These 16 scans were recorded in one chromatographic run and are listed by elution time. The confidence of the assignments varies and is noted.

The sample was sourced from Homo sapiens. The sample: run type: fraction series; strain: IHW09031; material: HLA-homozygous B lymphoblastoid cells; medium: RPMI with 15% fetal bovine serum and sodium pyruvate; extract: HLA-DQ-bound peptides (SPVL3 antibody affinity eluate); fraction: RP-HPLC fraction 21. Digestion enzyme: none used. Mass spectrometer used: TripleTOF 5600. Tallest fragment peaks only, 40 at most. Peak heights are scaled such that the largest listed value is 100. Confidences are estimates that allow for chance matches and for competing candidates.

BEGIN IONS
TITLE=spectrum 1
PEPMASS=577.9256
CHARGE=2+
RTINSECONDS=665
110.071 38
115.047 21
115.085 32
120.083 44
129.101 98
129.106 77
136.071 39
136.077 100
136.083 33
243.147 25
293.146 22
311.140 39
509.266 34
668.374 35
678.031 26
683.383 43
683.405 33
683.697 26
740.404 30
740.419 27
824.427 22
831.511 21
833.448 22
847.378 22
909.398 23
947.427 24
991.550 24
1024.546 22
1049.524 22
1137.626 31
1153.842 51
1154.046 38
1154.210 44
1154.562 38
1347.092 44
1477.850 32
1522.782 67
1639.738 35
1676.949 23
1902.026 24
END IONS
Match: no confident match

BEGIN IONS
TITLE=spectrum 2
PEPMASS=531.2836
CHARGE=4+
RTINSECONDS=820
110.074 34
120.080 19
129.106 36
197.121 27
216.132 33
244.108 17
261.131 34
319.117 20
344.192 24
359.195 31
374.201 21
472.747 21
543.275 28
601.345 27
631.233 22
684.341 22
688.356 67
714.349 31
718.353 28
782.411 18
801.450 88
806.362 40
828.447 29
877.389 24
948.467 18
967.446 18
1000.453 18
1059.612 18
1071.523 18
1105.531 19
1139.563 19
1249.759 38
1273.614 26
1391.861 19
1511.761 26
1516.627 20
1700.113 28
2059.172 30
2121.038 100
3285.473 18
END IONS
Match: NNGRFVLPVSGPVPWGTEVP - 45%
Fragment matches:
  344.192 y3+
  688.356 b6+
  801.450 b7+
  120.080 immonium F

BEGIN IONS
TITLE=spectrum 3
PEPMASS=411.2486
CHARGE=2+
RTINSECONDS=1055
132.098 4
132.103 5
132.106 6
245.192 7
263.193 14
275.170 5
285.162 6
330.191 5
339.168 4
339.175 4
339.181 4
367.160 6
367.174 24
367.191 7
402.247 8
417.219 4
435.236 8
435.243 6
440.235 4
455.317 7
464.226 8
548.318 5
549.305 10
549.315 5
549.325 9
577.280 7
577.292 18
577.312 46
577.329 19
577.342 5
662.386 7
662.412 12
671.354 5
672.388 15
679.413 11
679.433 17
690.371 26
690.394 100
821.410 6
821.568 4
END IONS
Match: AASHPLLL - 90%
Modified residues: none
Fragment matches:
  132.103 y1+
  245.192 y2+
  455.317 y4+
  679.413 y6+
  367.174 b4+
  464.226 b5+
  577.312 b6+
  690.394 b7+
  672.388 b7-H2O+
  339.181 a4+
  549.315 a6+
  402.247 prec-H2O++
  435.236 internal SHPL

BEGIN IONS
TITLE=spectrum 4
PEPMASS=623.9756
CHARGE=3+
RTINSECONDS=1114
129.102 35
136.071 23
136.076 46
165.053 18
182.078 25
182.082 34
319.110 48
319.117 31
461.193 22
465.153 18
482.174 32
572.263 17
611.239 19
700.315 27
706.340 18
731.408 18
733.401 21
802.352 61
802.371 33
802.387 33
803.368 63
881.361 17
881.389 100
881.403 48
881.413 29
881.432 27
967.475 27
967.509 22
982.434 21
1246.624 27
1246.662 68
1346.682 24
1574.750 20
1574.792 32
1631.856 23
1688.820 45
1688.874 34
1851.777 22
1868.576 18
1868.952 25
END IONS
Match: IAKIMKGEADAMSLDGGY - 60%
Fragment matches:
  182.082 y1+
  1346.682 b13+
  1574.792 b15+
  1688.820 b17+
  136.076 immonium Y

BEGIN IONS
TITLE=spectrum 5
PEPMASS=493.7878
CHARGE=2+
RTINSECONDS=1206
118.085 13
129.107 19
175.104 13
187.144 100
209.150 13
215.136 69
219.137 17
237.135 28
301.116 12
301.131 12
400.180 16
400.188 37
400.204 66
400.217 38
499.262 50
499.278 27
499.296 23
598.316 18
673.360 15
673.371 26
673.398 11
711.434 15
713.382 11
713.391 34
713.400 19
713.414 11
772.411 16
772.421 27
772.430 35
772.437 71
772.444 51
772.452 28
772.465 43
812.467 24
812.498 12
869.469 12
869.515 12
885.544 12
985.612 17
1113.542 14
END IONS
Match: TLVYHVVGV - 95%
Modified residues: none
Fragment matches:
  118.085 y1+
  175.104 y2+
  673.371 y6+
  772.437 y7+
  885.544 y8+
  215.136 b2+
  713.400 b6+
  812.467 b7+
  869.469 b8+
  187.144 a2+
  400.204 internal VYH
  499.262 internal VYHV

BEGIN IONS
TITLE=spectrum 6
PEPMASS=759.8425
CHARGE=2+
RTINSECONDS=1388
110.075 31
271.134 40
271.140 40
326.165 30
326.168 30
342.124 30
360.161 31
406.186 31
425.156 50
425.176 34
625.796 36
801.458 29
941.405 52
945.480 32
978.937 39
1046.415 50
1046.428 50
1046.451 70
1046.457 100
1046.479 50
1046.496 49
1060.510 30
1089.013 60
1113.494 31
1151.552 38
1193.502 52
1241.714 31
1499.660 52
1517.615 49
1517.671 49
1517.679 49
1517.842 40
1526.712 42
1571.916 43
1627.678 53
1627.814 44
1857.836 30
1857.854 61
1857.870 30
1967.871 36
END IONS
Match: IPDFPEDEGIHYS - 90%
Modified residues: none
Fragment matches:
  406.186 y3+
  1046.451 y9+
  1193.502 y10+
  326.168 b3+
  1113.494 b10+
  625.796 b11++

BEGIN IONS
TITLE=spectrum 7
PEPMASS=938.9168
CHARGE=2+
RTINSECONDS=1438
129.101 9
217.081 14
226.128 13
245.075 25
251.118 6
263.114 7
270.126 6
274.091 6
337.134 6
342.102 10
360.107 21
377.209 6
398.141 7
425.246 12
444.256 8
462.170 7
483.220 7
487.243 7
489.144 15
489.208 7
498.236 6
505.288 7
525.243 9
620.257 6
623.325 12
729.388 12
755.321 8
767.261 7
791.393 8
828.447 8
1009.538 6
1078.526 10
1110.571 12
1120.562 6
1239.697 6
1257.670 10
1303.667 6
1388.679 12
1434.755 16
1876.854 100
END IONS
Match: DEDEMFYVDLDKKET - 99%
Modified residues: none
Fragment matches:
  377.209 y3+
  505.288 y4+
  1110.571 y9+
  1257.670 y10+
  1388.679 y11+
  245.075 b2+
  360.107 b3+
  489.144 b4+
  767.261 b6+
  342.102 b3-H2O+
  217.081 a2+
  525.243 internal FYVD

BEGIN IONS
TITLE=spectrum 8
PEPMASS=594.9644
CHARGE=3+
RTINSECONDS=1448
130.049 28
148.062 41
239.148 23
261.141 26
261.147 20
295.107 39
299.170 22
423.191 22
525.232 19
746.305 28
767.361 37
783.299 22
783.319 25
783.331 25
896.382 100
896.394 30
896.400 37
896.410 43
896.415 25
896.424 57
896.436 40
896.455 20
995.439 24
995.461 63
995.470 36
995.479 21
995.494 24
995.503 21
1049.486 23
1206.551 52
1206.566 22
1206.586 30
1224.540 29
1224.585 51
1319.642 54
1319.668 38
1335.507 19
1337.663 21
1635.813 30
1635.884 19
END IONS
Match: LPPSQDEEVQTIGQIE - 90%
Modified residues: none
Fragment matches:
  148.062 y1+
  261.147 y2+
  767.361 b7+
  896.400 b8+
  995.470 b9+
  1224.585 b11+
  1337.663 b12+
  1635.813 b15+
  130.049 y1-H2O+
  1206.566 b11-H2O+
  1319.642 b12-H2O+
  299.170 internal IGQ
  525.232 internal PPSQD

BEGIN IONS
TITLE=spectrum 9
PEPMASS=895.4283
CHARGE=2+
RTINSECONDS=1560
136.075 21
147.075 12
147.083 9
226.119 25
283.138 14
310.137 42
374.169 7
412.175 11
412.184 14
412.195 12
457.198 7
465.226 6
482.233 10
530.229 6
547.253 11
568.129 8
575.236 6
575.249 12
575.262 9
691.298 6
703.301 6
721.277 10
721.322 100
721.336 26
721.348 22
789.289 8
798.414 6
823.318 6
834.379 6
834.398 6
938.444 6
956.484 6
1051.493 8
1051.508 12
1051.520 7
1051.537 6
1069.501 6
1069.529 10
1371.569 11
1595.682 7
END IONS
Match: GPVNNPEFTIPQGEYQ - 90%
Modified residues: none
Fragment matches:
  147.075 y1+
  310.137 y2+
  721.322 y6+
  834.398 y7+
  482.233 b5+
  956.484 b9+
  1069.529 b10+
  703.301 y6-H2O+
  465.226 b5-NH3+
  691.298 b7-NH3+
  938.444 b9-H2O+
  1051.520 b10-H2O+
  226.119 internal PQ
  283.138 internal PQG
  374.169 internal PEF
  412.184 internal PQGE
  575.249 internal PQGEY
  136.075 immonium Y

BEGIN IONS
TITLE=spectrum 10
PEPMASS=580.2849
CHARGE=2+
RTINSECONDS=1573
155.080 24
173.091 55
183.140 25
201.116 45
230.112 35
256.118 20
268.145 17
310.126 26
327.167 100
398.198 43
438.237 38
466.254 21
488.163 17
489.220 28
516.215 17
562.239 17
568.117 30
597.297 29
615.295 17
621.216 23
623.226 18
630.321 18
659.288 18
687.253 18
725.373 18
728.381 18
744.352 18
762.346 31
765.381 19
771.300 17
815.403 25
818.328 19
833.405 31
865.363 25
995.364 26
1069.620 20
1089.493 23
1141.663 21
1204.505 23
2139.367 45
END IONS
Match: DIGTEVFAPGPG - 99%
Modified residues: none
Fragment matches:
  173.091 y2+
  230.112 y3+
  327.167 y4+
  398.198 y5+
  516.215 b5+
  615.295 b6+
  762.346 b7+
  833.405 b8+
  155.080 y2-H2O+
  597.297 b6-H2O+
  744.352 b7-H2O+
  815.403 b8-H2O+
  201.116 a2+

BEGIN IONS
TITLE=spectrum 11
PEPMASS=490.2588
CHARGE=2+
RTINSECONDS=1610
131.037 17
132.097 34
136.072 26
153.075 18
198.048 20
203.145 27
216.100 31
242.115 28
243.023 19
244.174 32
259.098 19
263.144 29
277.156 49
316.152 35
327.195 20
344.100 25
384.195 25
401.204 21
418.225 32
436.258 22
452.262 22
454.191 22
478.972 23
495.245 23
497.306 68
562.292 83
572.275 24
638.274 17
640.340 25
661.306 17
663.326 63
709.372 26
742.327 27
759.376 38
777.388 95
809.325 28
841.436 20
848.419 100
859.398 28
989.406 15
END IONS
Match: YLADVTNAL - 80%
Fragment matches:
  132.097 y1+
  203.145 y2+
  418.225 y4+
  277.156 b2+
  562.292 b5+
  663.326 b6+
  777.388 b7+
  848.419 b8+
  401.204 y4-NH3+
  759.376 b7-H2O+
  136.072 a1+
  216.100 internal TN
  316.152 internal DVT

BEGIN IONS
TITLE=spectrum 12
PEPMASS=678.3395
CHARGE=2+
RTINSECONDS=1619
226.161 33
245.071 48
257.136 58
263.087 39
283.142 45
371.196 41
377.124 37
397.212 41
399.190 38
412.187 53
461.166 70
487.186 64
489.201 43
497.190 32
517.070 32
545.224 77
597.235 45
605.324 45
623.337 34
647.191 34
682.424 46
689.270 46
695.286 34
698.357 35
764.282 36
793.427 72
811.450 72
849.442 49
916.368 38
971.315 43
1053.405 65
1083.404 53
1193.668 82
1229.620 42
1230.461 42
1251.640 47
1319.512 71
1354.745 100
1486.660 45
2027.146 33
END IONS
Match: IPALDSLTPANED - 90%
Modified residues: none
Fragment matches:
  263.087 y2+
  377.124 y3+
  545.224 y5+
  811.450 b8+
  245.071 y2-H2O+
  793.427 b8-H2O+

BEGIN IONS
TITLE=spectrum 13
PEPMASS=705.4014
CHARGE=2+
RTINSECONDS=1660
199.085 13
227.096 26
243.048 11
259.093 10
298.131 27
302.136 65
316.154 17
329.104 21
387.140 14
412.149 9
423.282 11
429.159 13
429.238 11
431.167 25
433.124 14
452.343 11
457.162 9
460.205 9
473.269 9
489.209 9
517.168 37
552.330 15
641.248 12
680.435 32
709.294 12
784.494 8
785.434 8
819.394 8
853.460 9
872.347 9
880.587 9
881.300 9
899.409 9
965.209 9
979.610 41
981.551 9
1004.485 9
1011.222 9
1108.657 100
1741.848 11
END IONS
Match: DTVIKPLLVEPEG - 90%
Modified residues: none
Fragment matches:
  302.136 y3+
  431.167 y4+
  853.460 y8+
  981.551 y9+
  316.154 b3+
  429.238 b4+
  979.610 b9+
  1108.657 b10+
  298.131 b3-H2O+
  552.330 internal PLLVE

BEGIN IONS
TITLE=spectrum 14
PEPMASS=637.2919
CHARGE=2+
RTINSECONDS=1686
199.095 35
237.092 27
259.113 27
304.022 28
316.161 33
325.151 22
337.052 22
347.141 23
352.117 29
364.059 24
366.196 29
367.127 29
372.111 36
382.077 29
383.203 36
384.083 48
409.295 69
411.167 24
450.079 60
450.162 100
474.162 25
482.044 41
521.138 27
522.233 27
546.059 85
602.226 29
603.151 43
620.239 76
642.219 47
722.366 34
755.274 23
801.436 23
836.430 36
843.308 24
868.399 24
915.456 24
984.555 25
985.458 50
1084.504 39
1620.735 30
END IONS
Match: none found

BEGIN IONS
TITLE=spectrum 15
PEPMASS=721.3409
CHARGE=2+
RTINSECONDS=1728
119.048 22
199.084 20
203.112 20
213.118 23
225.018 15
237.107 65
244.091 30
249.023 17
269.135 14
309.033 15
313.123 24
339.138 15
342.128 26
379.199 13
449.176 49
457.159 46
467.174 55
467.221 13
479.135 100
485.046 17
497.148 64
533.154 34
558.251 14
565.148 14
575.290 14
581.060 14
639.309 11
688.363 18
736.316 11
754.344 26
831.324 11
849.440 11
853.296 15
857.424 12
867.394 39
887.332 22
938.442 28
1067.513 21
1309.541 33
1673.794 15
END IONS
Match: DPEDPTVIAENEL - 99%
Modified residues: none
Fragment matches:
  575.290 y5+
  688.363 y6+
  342.128 b3+
  457.159 b4+
  754.344 b7+
  867.394 b8+
  938.442 b9+
  1067.513 b10+
  558.251 y5-NH3+
  736.316 b7-H2O+
  849.440 b8-H2O+
  639.309 internal PEDPTV

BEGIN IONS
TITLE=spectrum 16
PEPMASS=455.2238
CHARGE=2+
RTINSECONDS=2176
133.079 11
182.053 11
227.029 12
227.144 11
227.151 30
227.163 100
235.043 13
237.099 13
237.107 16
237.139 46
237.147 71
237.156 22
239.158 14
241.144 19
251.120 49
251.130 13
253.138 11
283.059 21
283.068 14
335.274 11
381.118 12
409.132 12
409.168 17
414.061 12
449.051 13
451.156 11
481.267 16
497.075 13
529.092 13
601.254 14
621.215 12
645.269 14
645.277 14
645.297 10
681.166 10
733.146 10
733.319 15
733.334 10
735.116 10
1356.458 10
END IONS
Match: none found